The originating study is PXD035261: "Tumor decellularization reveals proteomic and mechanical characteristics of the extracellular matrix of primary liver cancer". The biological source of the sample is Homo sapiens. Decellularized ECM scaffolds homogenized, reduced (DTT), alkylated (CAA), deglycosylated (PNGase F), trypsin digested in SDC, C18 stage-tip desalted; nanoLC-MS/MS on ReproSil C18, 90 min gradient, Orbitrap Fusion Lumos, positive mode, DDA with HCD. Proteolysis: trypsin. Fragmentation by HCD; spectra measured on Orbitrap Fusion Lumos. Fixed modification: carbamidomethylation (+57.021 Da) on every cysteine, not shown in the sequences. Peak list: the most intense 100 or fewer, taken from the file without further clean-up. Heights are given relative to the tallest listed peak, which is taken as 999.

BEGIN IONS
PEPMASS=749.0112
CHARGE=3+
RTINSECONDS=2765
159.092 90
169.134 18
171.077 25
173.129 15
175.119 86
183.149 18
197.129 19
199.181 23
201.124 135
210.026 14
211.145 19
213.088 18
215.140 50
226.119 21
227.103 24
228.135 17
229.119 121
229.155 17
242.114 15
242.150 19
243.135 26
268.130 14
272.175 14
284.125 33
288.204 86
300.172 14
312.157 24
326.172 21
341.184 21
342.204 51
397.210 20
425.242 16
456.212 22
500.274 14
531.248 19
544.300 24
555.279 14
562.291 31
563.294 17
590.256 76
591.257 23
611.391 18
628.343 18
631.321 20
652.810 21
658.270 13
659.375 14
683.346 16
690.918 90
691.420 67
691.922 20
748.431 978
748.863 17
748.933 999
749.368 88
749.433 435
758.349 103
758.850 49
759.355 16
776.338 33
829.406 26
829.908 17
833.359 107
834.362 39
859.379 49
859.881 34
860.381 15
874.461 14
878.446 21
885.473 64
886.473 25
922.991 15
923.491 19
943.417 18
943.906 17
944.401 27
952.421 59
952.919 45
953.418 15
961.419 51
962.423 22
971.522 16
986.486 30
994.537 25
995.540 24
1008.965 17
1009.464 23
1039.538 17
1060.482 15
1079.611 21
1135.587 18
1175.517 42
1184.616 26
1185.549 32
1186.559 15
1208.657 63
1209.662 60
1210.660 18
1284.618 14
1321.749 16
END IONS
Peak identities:
y1	175.119
y5	590.256
y6	776.338
y7	833.359
y8	961.419
y9	1060.482
y10	1175.517
y13(2+)	758.349
y15(2+)	859.379
y16(2+)	952.421
y17(2+)	1008.965
b2	229.119
b3	342.204
b10	1185.549
b11	1284.618
y8-18	943.417
y8-17	944.401
y16-17(2+)	943.906
a2	201.124
int(DP)	213.088
int(VQ)	228.135
int(LW-28)	272.175
int(LW)	300.172
int(PDK)	341.184
int(DPDK)	456.212
int(PDKDV)	555.279
Imm-W	159.092
y5 isotope	591.257
y13(2+) isotope	758.850
y13(2+) 2nd isotope	759.355
y7 isotope	834.362
y15(2+) isotope	859.881
y15(2+) 2nd isotope	860.381
y16(2+) isotope	952.919
y16(2+) 2nd isotope	953.418
y8 isotope	962.423
y17(2+) isotope	1009.464
b10 isotope	1186.559
Proposed peptide: DLLWSDPDKDVQGWGENDR (firm, 99%)
Precursor error: +1.5 ppm; Share of listed intensity explained: 28%; Termini: one end was not made by the enzyme; Order not shown by the fragments: D1-L2, S5-D6, P7-K9, G15-D18